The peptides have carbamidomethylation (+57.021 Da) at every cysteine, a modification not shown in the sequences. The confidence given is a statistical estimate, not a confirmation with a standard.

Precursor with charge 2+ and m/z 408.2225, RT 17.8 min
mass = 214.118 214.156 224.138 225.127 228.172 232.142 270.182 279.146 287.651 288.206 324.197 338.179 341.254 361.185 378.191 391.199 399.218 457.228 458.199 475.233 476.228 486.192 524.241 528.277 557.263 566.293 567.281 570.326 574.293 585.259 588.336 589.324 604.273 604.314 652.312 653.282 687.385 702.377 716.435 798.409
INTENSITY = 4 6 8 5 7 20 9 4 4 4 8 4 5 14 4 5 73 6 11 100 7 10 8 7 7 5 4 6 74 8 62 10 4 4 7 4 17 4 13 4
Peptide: QLVNEGR (99%)
PTMs: none
Formula: C33H58N12O12
Neutral mass: 814.430 Da
Peaks accounted for: {"475.23": "y4+", "574.29": "y5+", "399.22": "p-H2O++", "232.14": "y2+", "687.39": "y6+", "361.19": "y3+", "458.20": "y4-NH3+", "324.20": "b3-NH3+", "224.14": "b2-H2O+", "557.26": "y5-NH3+", "214.16": "a2+", "566.29": "b5-H2O+", "225.13": "b2-NH3+", "287.65": "y5++", "567.28": "b5-NH3+", "214.12": "internal VN"}

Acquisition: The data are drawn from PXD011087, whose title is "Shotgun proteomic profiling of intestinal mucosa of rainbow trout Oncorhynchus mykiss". The specimen is from Oncorhynchus mykiss. Sample conditions: material: posterior intestinal mucosa; treatment: Yersinia ruckeri biotype 2 (A7959-11) bath exposure; time: 3 days post exposure; extract: FASP tryptic digest. Cleavage enzyme: trypsin. Mass spectrometer: TripleTOF 5600.